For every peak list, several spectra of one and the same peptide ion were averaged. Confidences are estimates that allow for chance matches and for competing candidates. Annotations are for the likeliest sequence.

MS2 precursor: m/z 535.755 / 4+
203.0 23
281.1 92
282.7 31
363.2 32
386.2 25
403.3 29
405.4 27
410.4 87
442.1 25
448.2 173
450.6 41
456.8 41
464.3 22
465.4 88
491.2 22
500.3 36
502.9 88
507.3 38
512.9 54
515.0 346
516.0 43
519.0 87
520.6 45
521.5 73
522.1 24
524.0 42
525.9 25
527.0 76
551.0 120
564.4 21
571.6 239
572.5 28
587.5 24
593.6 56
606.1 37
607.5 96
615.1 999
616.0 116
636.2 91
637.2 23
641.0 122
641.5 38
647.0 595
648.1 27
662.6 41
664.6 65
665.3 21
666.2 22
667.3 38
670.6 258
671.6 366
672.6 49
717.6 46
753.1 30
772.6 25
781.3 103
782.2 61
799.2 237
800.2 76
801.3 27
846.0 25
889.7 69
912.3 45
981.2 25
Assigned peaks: 203.0 -> b2, 363.2 -> b3, 410.4 -> y10+++, 448.2 -> y11+++, 465.4 -> y7++, 515.0 -> y8++, 571.6 -> y9++, 615.1 -> y10++, 636.2 -> b6, 637.2 -> b6 isotope, 647.0 -> y16+++, 670.6 -> y17+++, 671.6 -> y11++, 753.1 -> y12++, 781.3 -> b7-H2O or y13++, 799.2 -> b7, 800.2 -> b7 isotope, 846.0 -> y14++, 912.3 -> b8
Interpretation: MAC(+57.02)SEGYLSIVIHDTC(+57.02)RK (confidence 0.99)
Modifications: carbamidomethylation on C3 and carbamidomethylation on C16; Elemental formula: C89H146N26O29S3; Monoisotopic mass: 2138.9911 Da; Share of listed intensity explained: 64%; Backbone bonds with an ion: 10 of 17; Residues the ladder does not order: E5-G6, I12-K18

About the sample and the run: The sample was sourced from Gallus gallus. Ion dissociation was performed by CID. Fragment tolerance: 0.5 m/z.